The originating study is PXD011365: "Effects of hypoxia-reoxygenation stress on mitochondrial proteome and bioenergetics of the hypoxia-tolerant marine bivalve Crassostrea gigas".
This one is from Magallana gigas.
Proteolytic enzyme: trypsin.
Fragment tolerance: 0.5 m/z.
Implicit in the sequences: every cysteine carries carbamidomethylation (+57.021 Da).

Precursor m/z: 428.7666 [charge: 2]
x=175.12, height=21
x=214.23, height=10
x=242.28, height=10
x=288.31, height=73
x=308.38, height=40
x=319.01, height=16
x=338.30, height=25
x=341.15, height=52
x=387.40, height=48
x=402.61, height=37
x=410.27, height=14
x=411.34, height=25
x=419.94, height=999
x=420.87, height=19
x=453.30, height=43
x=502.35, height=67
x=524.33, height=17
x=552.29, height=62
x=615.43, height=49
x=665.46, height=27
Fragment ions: parent-H2O^2+ at 419.94 | y2 at 288.31 | y4 at 502.35 | b5-NH3 at 552.29 | y5 at 615.43 | y3 at 387.40 | b4-NH3 at 453.30 | y5^2+ at 308.38 | b6-NH3 at 665.46 | b3-NH3 at 338.30 | y1 at 175.12 | a2 at 214.23
Shortlist:
  QILDVIR - near certain, 99%
Modifications: none | Molecular formula: C38H69N11O11 | Theoretical neutral mass: 855.5178 Da | Error: +1.0 ppm | Order not shown by the fragments: Q1-I2